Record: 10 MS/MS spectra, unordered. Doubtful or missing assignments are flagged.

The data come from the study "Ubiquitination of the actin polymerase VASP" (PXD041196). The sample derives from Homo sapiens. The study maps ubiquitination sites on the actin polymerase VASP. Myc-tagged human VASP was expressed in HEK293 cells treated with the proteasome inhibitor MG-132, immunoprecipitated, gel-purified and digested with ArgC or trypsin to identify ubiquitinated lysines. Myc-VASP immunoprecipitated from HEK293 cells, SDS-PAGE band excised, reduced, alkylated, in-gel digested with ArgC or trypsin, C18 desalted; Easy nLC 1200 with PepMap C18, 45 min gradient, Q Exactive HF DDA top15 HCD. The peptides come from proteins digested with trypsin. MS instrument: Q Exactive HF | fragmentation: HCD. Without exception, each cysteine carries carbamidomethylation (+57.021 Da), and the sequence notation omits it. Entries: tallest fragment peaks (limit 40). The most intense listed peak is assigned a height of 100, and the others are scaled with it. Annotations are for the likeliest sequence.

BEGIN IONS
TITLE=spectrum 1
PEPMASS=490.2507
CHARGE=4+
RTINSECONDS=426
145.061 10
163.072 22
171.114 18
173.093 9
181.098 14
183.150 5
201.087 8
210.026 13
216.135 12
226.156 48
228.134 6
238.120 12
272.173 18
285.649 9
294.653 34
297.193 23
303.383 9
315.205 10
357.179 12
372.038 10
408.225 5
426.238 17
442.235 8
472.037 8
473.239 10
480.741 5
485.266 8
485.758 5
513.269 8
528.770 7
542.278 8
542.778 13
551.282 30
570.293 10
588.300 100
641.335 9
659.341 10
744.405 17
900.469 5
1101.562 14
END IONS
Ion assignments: {"y6": 588.300, "y6^2": 294.653, "y7": 659.341, "y8^2": 408.225, "y11^2": 528.770, "b2": 171.114, "b6": 513.269, "b7": 570.293, "y6-18^2": 285.649, "y7-18": 641.335}
Best hit: GIPGSTGKM(+15.99)GPSGRAGTPGEK, probability 80%; else GIP(+15.99)GSTGKMGPSGRAGTPGEK, probability 5%
These differ only in where the modification sits.
Source protein: Collagen alpha-6(IV) chain (COL4A6, Q14031)
Protein positions: 924-944

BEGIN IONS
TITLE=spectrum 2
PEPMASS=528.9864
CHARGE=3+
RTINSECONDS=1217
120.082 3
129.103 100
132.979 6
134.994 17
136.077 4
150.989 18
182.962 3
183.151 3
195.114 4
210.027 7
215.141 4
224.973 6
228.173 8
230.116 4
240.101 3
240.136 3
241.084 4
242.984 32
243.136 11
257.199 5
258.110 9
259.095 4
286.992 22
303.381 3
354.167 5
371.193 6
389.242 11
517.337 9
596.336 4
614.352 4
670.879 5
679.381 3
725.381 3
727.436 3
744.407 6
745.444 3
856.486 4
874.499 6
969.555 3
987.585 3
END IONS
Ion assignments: {"y4": 517.337, "y6": 745.444, "y7": 874.499, "b2": 257.199, "b2^2": 129.103, "y6-18": 727.436, "y7-18": 856.486}
Best hit: KKVQQVEDLLTKR, probability 90%
Calculated mass: 1583.9359 Da
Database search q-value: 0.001
Source protein: CDK5 regulatory subunit-associated protein 2 (CDK5RAP2, Q96SN8)
Protein positions: 151-163

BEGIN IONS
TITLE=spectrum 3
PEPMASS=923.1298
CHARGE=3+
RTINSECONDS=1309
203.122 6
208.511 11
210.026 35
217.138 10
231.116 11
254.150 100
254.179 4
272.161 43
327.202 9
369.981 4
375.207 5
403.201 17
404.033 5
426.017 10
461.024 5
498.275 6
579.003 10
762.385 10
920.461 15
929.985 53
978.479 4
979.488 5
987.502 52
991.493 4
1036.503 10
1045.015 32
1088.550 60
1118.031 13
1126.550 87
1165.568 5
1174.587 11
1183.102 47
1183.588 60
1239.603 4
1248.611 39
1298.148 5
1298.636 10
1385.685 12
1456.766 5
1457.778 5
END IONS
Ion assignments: {"y7": 762.385, "y9": 920.461, "y10": 991.493, "y11": 1088.550, "y17^2": 929.985, "y18^2": 987.502, "y19^2": 1045.015, "y20^2": 1126.550, "y21^2": 1183.102, "y22^2": 1248.611, "y23^2": 1298.148, "b3": 272.161, "b4": 403.201, "y13-18": 1385.685, "y19-17^2": 1036.503, "y20-17^2": 1118.031, "y21-17^2": 1174.587, "y22-18^2": 1239.603, "b3-18": 254.150, "b5-18": 498.275, "a4": 375.207, "internal VM-28": 203.122, "internal VM": 231.116}
Best hit: ATVMLYDDGNKRW(+15.99)LPAGTGPQAFSR, probability 90%
Calculated mass: 2766.3548 Da
Source protein: Vasodilator-stimulated phosphoprotein (VASP, P50552)
Protein positions: 11-35

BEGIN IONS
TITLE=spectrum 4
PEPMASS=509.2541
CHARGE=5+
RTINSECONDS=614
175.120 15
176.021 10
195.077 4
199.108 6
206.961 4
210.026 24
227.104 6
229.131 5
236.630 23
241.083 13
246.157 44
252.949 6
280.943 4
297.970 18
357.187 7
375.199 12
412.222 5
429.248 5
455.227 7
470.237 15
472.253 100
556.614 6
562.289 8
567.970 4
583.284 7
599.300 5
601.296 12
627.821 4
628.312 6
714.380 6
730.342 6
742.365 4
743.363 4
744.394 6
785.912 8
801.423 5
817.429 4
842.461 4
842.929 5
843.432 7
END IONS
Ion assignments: {"y1": 175.120, "y2": 246.157, "y3": 375.199, "y4": 472.253, "y4^2": 236.630, "y5": 601.296, "y6": 730.342, "b4": 429.248, "b7": 714.380, "b15^2": 785.912, "b16^2": 842.929, "b16^3": 562.289, "y2-17": 229.131, "y3-18": 357.187, "y4-17": 455.227, "y5-18": 583.284, "b4-17": 412.222, "internal TP": 199.108, "internal EP": 227.104, "b16^2 M+1": 843.432}
Best hit: KATQVGEKTPKDESANQEEPEAR, probability 99%
Calculated mass: 2541.2307 Da
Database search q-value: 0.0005
Source protein: Vasodilator-stimulated phosphoprotein (VASP, P50552)
Protein positions: 276-298

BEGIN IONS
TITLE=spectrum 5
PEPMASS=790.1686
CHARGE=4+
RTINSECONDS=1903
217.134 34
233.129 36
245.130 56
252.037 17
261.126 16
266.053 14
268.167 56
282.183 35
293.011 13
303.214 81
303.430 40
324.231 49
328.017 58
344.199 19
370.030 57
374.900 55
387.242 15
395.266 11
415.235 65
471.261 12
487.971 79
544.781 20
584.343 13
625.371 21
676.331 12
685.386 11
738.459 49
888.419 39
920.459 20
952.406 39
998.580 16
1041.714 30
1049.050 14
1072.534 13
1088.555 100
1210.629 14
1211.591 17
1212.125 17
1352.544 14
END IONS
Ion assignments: {"y2": 303.214, "y5": 676.331, "y7": 952.406, "y20^2": 1210.629, "b2": 245.130, "b3": 344.199, "b4": 415.235, "b6": 625.371, "b7": 738.459, "b9": 998.580, "y9-64": 1072.534, "a2": 217.134, "a4": 387.242, "internal PVA": 268.167, "internal APL": 282.183, "internal PLI": 324.231, "internal APLI": 395.266, "internal IPYP": 471.261, "internal PLIPY": 584.343}
Best hit: FPVAPLIPYPLITKEDINAIEM(+15.99)EEDKR, probability 90%
Calculated mass: 3156.6417 Da
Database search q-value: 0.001
Source protein: RNA-binding protein 25 (RBM25, P49756)
Protein positions: 248-274

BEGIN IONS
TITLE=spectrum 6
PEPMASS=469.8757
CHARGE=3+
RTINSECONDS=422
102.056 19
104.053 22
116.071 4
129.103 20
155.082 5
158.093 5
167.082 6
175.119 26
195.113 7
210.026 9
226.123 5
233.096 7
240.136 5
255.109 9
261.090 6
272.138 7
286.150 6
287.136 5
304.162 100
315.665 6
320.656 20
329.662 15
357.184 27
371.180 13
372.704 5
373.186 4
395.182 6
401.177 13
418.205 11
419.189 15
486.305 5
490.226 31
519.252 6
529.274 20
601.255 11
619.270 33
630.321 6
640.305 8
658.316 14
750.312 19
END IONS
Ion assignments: {"y1": 175.119, "y2": 304.162, "y3": 419.189, "y4": 490.226, "y5": 619.270, "y6": 750.312, "b2": 272.138, "b3": 401.177, "b4": 529.274, "b5": 658.316, "b5^2": 329.662, "b6^2": 395.182, "y1-17": 158.093, "y2-18": 286.150, "y2-17": 287.136, "y5-18": 601.255, "b2-17": 255.109, "b5-18": 640.305, "b5-18^2": 320.656, "a3": 373.186, "a5": 630.321, "internal EM-28": 233.096, "internal EM": 261.090, "Imm-E": 102.056, "Imm-M": 104.053}
Best hit: DREKEMEADER, probability 99%
Calculated mass: 1406.6096 Da
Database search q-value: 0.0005
Source protein: RNA-binding protein 25 (RBM25, P49756)
Protein positions: 524-534

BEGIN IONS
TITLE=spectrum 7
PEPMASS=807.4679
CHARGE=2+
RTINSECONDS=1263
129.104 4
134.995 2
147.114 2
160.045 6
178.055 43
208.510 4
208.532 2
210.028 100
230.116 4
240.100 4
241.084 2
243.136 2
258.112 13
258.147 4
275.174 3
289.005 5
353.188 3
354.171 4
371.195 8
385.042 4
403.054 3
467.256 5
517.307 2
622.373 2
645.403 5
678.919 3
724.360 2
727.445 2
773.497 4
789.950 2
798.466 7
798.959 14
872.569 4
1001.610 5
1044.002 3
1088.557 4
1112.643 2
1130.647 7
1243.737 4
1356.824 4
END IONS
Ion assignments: {"y1": 147.114, "y2": 275.174, "y4": 517.307, "y5": 645.403, "y6": 773.497, "y7": 872.569, "y8": 1001.610, "y9": 1130.647, "y10": 1243.737, "y10^2": 622.373, "y11": 1356.824, "y11^2": 678.919, "b2": 258.112, "b3": 371.195, "y1-18": 129.104, "y2-17": 258.147, "y9-18": 1112.643, "b2-18": 240.100, "b2-17": 241.084, "b3-18": 353.188, "b3-17": 354.171, "b4-17": 467.256, "b6-18": 724.360, "a2": 230.116, "prec-18^2": 798.466, "prec-17^2": 798.959}
Best hit: QELLEEVKKELQK, probability 90%
Calculated mass: 1612.9036 Da
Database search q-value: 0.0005
Source protein: Vasodilator-stimulated phosphoprotein (VASP, P50552)
Protein positions: 349-361

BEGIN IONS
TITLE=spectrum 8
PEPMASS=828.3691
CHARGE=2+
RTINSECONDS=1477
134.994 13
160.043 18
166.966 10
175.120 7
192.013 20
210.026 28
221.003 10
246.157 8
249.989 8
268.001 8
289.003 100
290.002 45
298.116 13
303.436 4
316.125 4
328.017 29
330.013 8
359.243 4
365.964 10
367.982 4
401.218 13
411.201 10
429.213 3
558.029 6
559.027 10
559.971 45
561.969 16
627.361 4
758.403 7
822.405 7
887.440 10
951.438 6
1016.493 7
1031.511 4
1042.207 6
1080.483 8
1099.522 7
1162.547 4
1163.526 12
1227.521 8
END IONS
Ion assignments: {"y1": 175.120, "y2": 246.157, "y3": 359.243, "y7": 822.405, "y8": 951.438, "y9": 1080.483, "y10": 1227.521, "b5": 316.125, "b6": 429.213, "y7-64": 758.403, "y8-64": 887.440, "y9-64": 1016.493, "y10-64": 1163.526, "b5-18": 298.116, "b6-18": 411.201, "a6": 401.218}
Best hit: SGGGGLM(+15.99)EEM(+15.99)NAMLAR, probability 55%; else SGGGGLM(+15.99)EEMNAM(+15.99)LAR, probability 35%
These differ only in where the modification sits.
Source protein: Vasodilator-stimulated phosphoprotein (VASP, P50552)
Protein positions: 258-273

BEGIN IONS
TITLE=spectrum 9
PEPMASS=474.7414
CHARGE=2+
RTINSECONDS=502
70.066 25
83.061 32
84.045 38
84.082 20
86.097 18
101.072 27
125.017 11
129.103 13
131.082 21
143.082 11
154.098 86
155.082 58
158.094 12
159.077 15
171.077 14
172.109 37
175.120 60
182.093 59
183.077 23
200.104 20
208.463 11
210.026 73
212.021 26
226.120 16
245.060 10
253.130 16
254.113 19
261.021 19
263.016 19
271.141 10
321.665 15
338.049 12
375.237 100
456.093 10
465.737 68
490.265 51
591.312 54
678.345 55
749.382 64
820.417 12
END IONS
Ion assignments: {"y1": 175.120, "y3": 375.237, "y4": 490.265, "y5": 591.312, "y6": 678.345, "y7": 749.382, "y8": 820.417, "b2": 200.104, "b3": 271.141, "y1-17": 158.094, "b2-18": 182.093, "b2-17": 183.077, "b3-18": 253.130, "b3-17": 254.113, "a1": 101.072, "a2": 172.109, "prec-18^2": 465.737, "internal AS-28": 131.082, "internal AA": 143.082, "internal AS": 159.077, "Imm-Q-17": 84.045, "Imm-L/I": 86.097}
Best hit: QAASTDSLR, probability 99%
Calculated mass: 947.4672 Da
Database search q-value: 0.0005
Source protein: Dachshund homolog 1 (DACH1, Q9UI36)
Protein positions: 712-720

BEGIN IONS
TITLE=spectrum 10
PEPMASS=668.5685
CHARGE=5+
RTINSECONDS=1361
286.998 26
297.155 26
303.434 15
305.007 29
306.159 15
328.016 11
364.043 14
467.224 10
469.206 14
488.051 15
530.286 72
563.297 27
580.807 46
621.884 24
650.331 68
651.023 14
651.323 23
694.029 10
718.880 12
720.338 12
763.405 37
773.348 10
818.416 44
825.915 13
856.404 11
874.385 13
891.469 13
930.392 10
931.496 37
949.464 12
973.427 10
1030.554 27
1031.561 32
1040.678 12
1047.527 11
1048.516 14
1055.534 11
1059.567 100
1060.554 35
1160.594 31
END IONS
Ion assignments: {"y2": 306.159, "y4": 563.297, "y5": 650.331, "y6": 763.405, "y7": 891.469, "y9": 1059.567, "y9^2": 530.286, "y10": 1160.594, "y10^2": 580.807, "y12^2": 718.880, "y18^3": 694.029, "internal PAQ": 297.155, "internal HTLD": 467.224}
Best hit: LIAQKQLEVVHTLDGKEYITPAQISKEMR, probability 90%
Calculated mass: 3337.8068 Da
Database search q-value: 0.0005
Source protein: E3 UFM1-protein ligase 1 (UFL1, O94874)
Protein positions: 39-67